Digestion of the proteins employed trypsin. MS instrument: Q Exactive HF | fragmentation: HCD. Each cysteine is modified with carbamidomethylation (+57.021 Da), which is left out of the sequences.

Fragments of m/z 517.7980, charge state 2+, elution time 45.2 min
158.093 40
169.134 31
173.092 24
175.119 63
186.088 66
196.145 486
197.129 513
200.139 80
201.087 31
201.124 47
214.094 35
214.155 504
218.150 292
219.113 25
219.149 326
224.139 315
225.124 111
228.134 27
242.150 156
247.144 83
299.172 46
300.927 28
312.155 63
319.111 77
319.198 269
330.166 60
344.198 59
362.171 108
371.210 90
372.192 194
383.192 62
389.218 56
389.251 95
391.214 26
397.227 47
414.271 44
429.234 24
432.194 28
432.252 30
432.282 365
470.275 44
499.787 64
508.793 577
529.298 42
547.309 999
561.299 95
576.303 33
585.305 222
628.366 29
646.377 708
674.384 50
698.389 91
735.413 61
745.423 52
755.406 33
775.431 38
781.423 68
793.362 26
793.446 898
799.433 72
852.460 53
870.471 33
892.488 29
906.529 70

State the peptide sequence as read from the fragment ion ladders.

The precursor at m/z 517.7980 with charge 2+ has a neutral mass of 1033.581 Da.

The y series goes from the C-terminus, and its starting value is water plus a proton (19.018):
y2 218.150: +199.132 = a gap that fits A + K (order open)
y3 319.198: +101.048 = T
y4 432.282: +113.084 = L/I
y5 547.309: +115.027 = D
y6 646.377: +99.068 = V
y7 793.446: +147.069 = F
y8 906.529: +113.083 = L/I
Delta mass, final y ion to intact peptide (MH+): 128.06 = Q

b series | from N-terminus | start H+ (1.007):
b2 242.150: +241.143 = a gap that fits L/I + Q (order open)
b3 389.218: +147.068 = F

These singly charged ions give only part of the sequence: QLFVDLT<gap 199.132>. Each L may be isoleucine.

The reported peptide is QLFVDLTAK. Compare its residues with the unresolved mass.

199.132 Da is AK, whose residues add up to 199.132.
Whole peptide: calculated 1033.581 Da, measured 1033.581.

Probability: 99%
Interpreted peaks: 173.092 internal TA, 200.139 y2-H2O, 201.124 y2-NH3, 214.155 a2, 218.150 y2, 219.149 internal FV-CO, 224.139 b2-H2O, 225.124 b2-NH3, 242.150 b2, 247.144 internal FV, 312.155 internal DLT-H2O, 319.198 y3, 330.166 internal DLT, 362.171 internal FVD, 371.210 b3-H2O, 372.192 b3-NH3, 389.218 b3, 397.227 y7²⁺, 414.271 y4-H2O, 429.234 internal VDLT, 432.282 y4, 470.275 b4-H2O, 508.793 prec-H2O²⁺, 529.298 y5-H2O, 547.309 y5, 585.305 b5-H2O, 628.366 y6-H2O, 646.377 y6, 698.389 b6-H2O, 775.431 y7-H2O, 793.446 y7, 799.433 b7-H2O, 870.471 b8-H2O, 906.529 y8